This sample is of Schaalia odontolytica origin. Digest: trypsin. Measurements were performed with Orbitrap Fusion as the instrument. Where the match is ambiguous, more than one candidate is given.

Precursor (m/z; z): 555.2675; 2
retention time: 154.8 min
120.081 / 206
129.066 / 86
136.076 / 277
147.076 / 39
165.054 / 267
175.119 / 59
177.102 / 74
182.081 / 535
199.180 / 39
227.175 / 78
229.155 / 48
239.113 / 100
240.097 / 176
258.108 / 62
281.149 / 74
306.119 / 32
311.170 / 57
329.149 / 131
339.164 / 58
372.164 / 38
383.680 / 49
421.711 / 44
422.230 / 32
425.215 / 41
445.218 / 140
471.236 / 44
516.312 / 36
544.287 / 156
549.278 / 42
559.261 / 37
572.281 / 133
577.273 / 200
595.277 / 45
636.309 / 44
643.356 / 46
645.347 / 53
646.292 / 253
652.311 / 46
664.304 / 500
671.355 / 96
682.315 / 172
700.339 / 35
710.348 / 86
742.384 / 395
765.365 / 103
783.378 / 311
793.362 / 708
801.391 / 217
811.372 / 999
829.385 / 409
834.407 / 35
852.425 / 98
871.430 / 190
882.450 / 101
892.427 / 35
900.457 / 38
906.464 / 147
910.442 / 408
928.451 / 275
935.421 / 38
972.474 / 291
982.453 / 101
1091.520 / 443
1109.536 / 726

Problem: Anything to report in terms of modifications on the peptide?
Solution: No, none to report.

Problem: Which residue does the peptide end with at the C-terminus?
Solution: The residue is tyrosine (Y).

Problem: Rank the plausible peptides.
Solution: EQVTHSFVY, very strong, 99%

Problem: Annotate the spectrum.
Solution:
mz,ion
182.081,y1+
281.149,y2+
652.311,y5+
852.425,y7+
258.108,b2+
595.277,b5+
682.315,b6+
829.385,b7+
928.451,b8+
834.407,y7-H2O+
240.097,b2-H2O+
339.164,b3-H2O+
577.273,b5-H2O+
664.304,b6-H2O+
811.372,b7-H2O+
910.442,b8-H2O+
801.391,a7+
900.457,a8+
239.113,int TH
372.164,int HSF
425.215,int VTHS
471.236,int HSFV
120.081,immonium F
136.076,immonium Y

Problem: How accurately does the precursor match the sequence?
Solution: With a calculated m/z of 555.2667, the error comes to +1.4 ppm.